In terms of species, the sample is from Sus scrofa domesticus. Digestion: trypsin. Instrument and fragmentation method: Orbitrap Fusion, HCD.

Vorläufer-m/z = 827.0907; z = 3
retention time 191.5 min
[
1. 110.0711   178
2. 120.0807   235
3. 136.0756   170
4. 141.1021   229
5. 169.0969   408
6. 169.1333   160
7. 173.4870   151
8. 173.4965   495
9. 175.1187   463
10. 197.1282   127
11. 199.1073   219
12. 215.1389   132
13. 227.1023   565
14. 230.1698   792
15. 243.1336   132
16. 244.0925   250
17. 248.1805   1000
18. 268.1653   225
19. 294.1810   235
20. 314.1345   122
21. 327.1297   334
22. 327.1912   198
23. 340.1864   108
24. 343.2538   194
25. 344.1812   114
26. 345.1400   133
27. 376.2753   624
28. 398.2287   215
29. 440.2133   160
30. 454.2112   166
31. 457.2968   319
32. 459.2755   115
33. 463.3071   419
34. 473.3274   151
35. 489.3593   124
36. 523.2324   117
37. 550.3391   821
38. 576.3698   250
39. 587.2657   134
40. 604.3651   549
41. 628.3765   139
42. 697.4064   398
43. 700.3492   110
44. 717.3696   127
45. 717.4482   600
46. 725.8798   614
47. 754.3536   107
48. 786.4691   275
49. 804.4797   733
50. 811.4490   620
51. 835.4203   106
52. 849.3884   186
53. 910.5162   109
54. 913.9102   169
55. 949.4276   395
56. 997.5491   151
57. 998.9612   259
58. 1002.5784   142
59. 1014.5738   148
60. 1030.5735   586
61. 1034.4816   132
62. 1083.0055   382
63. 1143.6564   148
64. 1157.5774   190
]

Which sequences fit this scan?
NETLELLSEPPVC(+57.02)SVNFSSK(+229.16) (high)

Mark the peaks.
immonium F 120.0807, cleaved tag 230.1698, b2 244.0925, PPV internal 294.1810, SEP internal 314.1345, b3-H2O 327.1297, ETL internal 344.1812, b3 345.1400, y1 376.2753, b4-H2O 440.2133, PPVC(+57.02) internal 454.2112, y2 463.3071, y3 550.3391, b5 587.2657, y4 697.4064, b6 700.3492, y11-NH3(2+) 717.3696, y11(2+) 725.8798, y5 811.4490, y6 910.5162, y7 997.5491, y8 1157.5774

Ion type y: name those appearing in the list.
y1, y2, y3, y4, y5, y6, y7, y8 and y11.

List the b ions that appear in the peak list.
b2, b3, b5 and b6.

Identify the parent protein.
Titin (A0A8D0P1X1), residues 3551 to 3570 (shared; other genes: 17).

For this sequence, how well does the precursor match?
-0.5 ppm, based on a calculated m/z of 827.0911.